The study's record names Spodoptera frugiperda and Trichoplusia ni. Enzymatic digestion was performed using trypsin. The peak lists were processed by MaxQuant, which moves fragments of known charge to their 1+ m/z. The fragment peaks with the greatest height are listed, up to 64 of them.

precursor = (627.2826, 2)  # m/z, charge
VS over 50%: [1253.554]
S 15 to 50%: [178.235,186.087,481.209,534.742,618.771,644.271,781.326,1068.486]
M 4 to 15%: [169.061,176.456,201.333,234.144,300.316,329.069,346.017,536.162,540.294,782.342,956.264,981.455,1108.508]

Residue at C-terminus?
K = lysine.

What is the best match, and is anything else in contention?
GQSSLHYSC[Carbamidomethyl]SK (0.99)

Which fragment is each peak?
1253.554 prec; 1068.486 y9; 781.326 y6; 644.271 y5; 186.087 b2; 481.209 y4; 534.742 y9²⁺; 618.771 prec-NH3²⁺; 981.455 y8; 169.061 b2-NH3; 234.144 y2

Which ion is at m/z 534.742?
The peak at m/z 534.742 is the ion y9²⁺, which here means the last 9 residues (SSLHYSCSK), charge 2+.

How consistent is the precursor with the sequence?
The theoretical value, m/z 627.2826, yields a relative error of 0.0 ppm.

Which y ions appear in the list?
y2, y4, y5, y6, y8 and y9.

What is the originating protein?
26S proteasome non-ATPase regulatory subunit 10-like (LOC113491982, A0A7E5V9R7, Trichoplusia ni), residues 102 to 112.